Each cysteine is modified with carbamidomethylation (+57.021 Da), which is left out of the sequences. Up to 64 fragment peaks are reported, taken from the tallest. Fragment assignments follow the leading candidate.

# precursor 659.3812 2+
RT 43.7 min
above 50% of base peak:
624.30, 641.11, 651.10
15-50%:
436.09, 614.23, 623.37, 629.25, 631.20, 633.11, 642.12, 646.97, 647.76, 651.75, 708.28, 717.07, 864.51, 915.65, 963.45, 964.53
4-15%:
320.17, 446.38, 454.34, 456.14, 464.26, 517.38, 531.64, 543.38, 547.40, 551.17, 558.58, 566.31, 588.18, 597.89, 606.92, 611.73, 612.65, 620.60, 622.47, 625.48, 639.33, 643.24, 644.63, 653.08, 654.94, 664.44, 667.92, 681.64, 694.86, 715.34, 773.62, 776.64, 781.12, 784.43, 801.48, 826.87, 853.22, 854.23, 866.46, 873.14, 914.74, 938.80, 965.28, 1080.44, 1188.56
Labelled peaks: 446.38 [y4], 517.38 [y5], 864.51 [y8], 963.45 [y9], 454.34 [b5], 801.48 [b8]
Candidate peptides:
1. TPGVVYAIATAVR, high, 90%
Precursor error: +2.0 ppm
Bonds covered: 4 of 12

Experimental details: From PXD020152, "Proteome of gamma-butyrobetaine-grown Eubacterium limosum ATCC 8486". Organism of origin: Eubacterium limosum. The sample: strain: ATCC 8486; genome: CP019962.1; material: cells; treatment: gamma-butyrobetaine as growth substrate; dose: 50 mM; medium: defined anaerobic low salt medium. Peptides were produced with trypsin as the protease. Instrument of acquisition: Orbitrap Fusion. Low-resolution MS/MS; allow 0.5 m/z on fragment masses.